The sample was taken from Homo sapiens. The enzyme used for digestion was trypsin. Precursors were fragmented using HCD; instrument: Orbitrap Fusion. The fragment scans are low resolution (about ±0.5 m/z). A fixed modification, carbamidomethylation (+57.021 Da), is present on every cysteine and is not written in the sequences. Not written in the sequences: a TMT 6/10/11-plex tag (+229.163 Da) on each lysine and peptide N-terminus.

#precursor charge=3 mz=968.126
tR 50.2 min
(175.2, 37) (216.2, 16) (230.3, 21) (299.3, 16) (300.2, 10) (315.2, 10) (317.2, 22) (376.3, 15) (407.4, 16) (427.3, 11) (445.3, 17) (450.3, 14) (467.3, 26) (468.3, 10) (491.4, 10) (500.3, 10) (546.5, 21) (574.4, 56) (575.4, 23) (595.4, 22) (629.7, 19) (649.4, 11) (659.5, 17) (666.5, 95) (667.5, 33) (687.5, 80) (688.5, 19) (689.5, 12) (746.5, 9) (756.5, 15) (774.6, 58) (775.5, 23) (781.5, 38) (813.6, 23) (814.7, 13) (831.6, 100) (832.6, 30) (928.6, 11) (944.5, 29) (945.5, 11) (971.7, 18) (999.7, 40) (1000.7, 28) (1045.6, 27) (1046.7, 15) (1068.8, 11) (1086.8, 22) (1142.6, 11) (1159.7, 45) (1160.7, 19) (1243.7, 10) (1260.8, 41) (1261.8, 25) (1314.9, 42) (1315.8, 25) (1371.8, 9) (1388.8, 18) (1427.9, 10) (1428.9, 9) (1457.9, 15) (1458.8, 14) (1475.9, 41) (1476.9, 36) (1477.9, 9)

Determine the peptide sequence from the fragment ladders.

Precursor record: m/z 968.126 | charge 3+ | neutral mass 2901.356 Da.

From the C-terminus, the y series, with water plus one proton (19.018) as its origin:
y1 175.2: +156.2 = R
y3 467.3: +292.1 = a gap that may be E + Y (this step gives no order)
y4 595.4: +128.1 = Q
y5 666.5: +71.1 = A
y6 781.5: +115.0 = D
y7 944.5: +163.0 = Y
y8 1045.6: +101.1 = T
y9 1159.7: +114.1 = N
y10 1260.8: +101.1 = T
y11 1388.8: +128.0 = Q
y12 1475.9: +87.1 = S
Intact peptide (MH+) less the final y ion: 1426.5 = a gap, left open

b series, N-terminal residue first, counted from a proton (1.007):
b1 317.2: +316.2 = S with the terminal +229.16
b2 445.3: +128.1 = Q
b3 574.4: +129.1 = E
b4 687.5: +113.1 = L/I
b5 774.6: +87.1 = S
b6 831.6: +57.0 = G
b7 928.6: +97.0 = P
b8 999.7: +71.1 = A
b9 1086.8: +87.1 = S
b? 1314.9: +228.1 = a gap that may be D + L/I, or E + V, or M + P, or N + N (this step gives no order)
b? 1427.9: +113.0 = L/I

These steps get as far as SQELSGPAS<gap 228.1>LSQTNTYDAQ<gap 292.1>R, leaving the gaps open. Leu and Ile weigh the same, so both are written L.

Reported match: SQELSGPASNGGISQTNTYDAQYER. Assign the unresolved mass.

The gap of 228.1 is NGG, calculated 228.086.
The gap of 292.1 is YE, calculated 292.106.
Its calculated mass is 2901.358 Da, and the precursor gives 2901.356.

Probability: 99%
Interpreted peaks:
831.6: b6
666.5: y5
687.5: b4
774.6: b5
574.4: b3
1159.7: y9
1314.9: b12
1260.8: y10
1475.9: y12
999.7: b8
781.5: y6
175.2: y1
1476.9: y12 13C
667.5: y5 13C
832.6: b6 13C
944.5: y7
1000.7: b8 13C
1045.6: y8
467.3: y3
1315.8: b12 13C
1261.8: y10 13C
775.5: b5 13C
575.4: b3 13C
595.4: y4
317.2: b1
1086.8: b9
546.5: a3
688.5: b4 13C
1160.7: y9 13C
1388.8: y11
445.3: b2
659.5: a4
1046.7: y8 13C
756.5: b5-18
1142.6: y9-17
928.6: b7
945.5: y7 13C
468.3: y3 13C
1427.9: b13
1243.7: y10-17
1371.8: y11-17
1428.9: b13 13C